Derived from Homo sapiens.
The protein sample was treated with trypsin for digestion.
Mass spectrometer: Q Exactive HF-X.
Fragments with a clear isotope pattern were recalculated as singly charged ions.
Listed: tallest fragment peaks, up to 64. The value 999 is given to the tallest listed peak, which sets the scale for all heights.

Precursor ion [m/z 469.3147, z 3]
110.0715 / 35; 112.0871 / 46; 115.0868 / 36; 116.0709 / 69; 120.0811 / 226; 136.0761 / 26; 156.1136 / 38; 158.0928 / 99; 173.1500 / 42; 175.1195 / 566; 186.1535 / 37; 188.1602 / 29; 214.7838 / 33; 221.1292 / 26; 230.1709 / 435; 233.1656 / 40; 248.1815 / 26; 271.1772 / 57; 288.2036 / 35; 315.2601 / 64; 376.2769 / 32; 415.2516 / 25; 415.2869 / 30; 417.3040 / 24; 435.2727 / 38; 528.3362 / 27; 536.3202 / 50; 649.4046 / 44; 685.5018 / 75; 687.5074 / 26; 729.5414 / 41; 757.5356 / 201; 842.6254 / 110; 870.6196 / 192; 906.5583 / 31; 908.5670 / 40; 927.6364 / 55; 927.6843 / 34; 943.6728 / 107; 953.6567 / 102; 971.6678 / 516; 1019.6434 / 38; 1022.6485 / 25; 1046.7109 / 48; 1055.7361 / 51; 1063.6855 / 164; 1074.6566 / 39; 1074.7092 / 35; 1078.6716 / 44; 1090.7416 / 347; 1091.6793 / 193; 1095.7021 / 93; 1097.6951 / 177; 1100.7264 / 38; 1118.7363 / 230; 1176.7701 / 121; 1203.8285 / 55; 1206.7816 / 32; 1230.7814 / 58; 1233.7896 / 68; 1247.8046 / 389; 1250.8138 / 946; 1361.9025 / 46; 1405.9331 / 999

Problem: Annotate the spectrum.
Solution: 175.1195 y1 +R, 288.2036 y2 +I, 435.2727 y3 +F, 536.3202 y4 +T, 649.4046 y5 +I, 1063.6855 y7 +GK[TMT6plex], 757.5356 b3 +[TMT6plex]-LGK[TMT6plex], 870.6196 b4 +I, 971.6678 b5 +T, 1118.7363 b6 +F, 158.0928 y1-NH3, 271.1772 y2-NH3, 953.6567 b5-H2O, 1100.7264 b6-H2O, 315.2601 a1, 729.5414 a3, 842.6254 a4, 943.6728 a5, 1090.7416 a6, 1405.9331 precursor, 112.0871 immonium R-NH3, 120.0811 immonium F, 230.1709 cleaved tag

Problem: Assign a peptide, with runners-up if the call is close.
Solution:
1. [TMT6plex]-LGK[TMT6plex]ITFIR - firm

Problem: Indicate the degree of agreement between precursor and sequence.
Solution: The m/z calculates to 469.3147, so the error is 0.0 ppm.

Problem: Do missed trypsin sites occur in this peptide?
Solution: The sequence shows 1: after K3.

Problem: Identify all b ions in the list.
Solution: b3, b4, b5 and b6.

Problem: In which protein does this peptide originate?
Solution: Ubiquitin recognition factor in ER-associated degradation protein 1 (UFD1, Q92890), residues 265 to 272.